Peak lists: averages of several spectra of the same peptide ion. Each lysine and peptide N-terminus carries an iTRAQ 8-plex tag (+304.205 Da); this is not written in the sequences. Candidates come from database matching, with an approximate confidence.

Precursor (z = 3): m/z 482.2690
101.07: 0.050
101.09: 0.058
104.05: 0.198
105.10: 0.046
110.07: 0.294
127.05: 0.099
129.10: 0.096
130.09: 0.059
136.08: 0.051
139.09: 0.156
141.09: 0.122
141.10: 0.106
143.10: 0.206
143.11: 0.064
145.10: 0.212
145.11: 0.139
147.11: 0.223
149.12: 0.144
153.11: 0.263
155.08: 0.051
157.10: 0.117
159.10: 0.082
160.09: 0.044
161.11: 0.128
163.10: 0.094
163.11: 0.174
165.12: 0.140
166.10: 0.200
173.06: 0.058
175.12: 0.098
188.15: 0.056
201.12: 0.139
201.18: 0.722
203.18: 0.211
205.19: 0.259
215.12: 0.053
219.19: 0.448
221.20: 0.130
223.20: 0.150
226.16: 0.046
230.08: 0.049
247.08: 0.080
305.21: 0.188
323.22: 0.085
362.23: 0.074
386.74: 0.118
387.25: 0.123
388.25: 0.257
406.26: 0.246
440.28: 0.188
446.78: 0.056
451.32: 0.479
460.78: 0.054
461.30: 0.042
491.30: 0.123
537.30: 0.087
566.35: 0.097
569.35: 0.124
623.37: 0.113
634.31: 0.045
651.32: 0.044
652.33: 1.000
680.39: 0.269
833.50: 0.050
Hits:
#1 TMDIGGDK (99%)
Chemical formula: C47[13C]14H105N15[15N]2O20S
Fragment annotation: b3 (652.33), y1 (451.32), y4 (680.39), b1 (406.26), imm. M (104.05), tag ion (305.21), y3 (623.37), y2 (566.35), b2 (537.30), GGD internal (230.08), y1++ (226.16), b3-H2O (634.31)

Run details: Organism of origin: Escherichia coli. Fragmented using HCD.